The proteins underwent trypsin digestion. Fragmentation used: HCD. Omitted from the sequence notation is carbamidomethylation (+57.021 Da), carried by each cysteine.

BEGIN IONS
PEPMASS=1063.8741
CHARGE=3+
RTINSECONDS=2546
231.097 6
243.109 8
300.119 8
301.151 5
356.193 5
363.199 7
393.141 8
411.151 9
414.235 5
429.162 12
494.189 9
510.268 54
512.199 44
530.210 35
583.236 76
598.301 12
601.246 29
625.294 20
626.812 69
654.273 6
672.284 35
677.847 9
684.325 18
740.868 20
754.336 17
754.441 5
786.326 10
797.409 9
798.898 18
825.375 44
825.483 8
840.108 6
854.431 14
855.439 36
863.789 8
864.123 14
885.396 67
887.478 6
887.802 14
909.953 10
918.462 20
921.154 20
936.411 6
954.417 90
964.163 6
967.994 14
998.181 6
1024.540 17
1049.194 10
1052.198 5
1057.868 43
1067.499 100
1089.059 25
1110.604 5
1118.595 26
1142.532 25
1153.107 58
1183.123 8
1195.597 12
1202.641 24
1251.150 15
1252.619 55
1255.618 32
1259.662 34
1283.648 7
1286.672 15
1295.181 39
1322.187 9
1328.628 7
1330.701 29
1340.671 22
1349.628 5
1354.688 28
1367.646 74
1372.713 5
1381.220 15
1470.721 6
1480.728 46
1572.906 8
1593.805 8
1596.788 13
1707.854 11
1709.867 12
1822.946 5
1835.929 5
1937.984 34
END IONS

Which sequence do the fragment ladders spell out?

The uncharged mass of the precursor at m/z 1063.8741 (3+) is 3188.600 Da.

The y-ion series, read from the C-terminus, with a start of 19.018 (water plus a proton):
y 363.199: +344.181 = an open gap
y 510.268: +147.069 = F
y 625.294: +115.026 = D
y 754.336: +129.042 = E
y 825.375: +71.039 = A
y 954.417: +129.042 = E
y 1067.499: +113.082 = L/I
y 1195.597: +128.098 = K
y 1252.619: +57.022 = G
y 1367.646: +115.027 = D
y 1480.728: +113.082 = L/I
y 1593.805: +113.077 = L/I
y 1707.854: +114.049 = N
y 1835.929: +128.075 = Q
Last y ion to MH+: 1353.68 = an open gap

b ladder, read from the N-terminal end, beginning with a proton (1.007):
b 300.119: +299.112 = an open gap
b 429.162: +129.043 = E
b 530.210: +101.048 = T
b 601.246: +71.036 = A
b 672.284: +71.038 = A
b 786.326: +114.042 = N
b 885.396: +99.070 = V
b 1142.532: +257.136 = possibly A + W, or E + K, or R + T
b 1255.618: +113.086 = L/I
b 1354.688: +99.070 = V
b 1596.788: +242.100 = possibly N + Q
b 1709.867: +113.079 = L/I
b 1822.946: +113.079 = L/I
b 1937.984: +115.038 = D

Result: {299.112}ETAANV{257.136}LVQNLLDGKLEAEDF{344.181}, incomplete where a mass is shown. I and L are not distinguished.

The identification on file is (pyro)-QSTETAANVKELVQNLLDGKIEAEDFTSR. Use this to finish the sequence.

(pyro)-QST accounts for the 299.112 gap (calc. 299.112).
KE accounts for the 257.136 gap (calc. 257.138).
TSR accounts for the 344.181 gap (calc. 344.181).
The whole peptide comes to 3188.584 Da, against 3188.600 measured.

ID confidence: firm, 99%
Annotated peaks:
231.10	internal-TE
243.11	internal-QN
300.12	b3
301.15	internal-DGK
356.19	internal-QNL
363.20	y3
411.15	b4-H2O
414.24	internal-LDGK
429.16	b4
510.27	y4
512.20	b5-H2O
530.21	b5
583.24	b6-H2O
598.30	y10^2
601.25	b6
625.29	y5
626.81	y11^2
654.27	b7-H2O
672.28	b7
677.85	b13^2
684.33	y12^2
740.87	y13^2
754.34	y6
786.33	b8
797.41	y14^2
798.90	b15^2
825.38	y7
854.43	y15^2
855.44	b16^2
885.40	b9
909.95	y16-NH3^2
918.46	y16^2
936.41	y8-H2O
954.42	y8
964.16	y26^3
967.99	y17^2
1024.54	y18^2
1057.87	precursor-H2O^3
1067.50	y9
1089.06	y19^2
1118.60	b21^2
1142.53	b11
1153.11	y20^2
1183.12	b22^2
1195.60	y10
1202.64	y21^2
1251.15	y22-NH3^2
1252.62	y11
1255.62	b12
1259.66	y22^2
1286.67	y23-NH3^2
1295.18	y23^2
1322.19	y24-NH3^2
1330.70	y24^2
1340.67	b25^2
1349.63	y12-H2O
1354.69	b13
1367.65	y12
1372.71	y25-NH3^2
1381.22	y25^2
1480.73	y13
1593.81	y14
1596.79	b15
1707.85	y15
1709.87	b16
1822.95	b17
1835.93	y16
1937.98	b18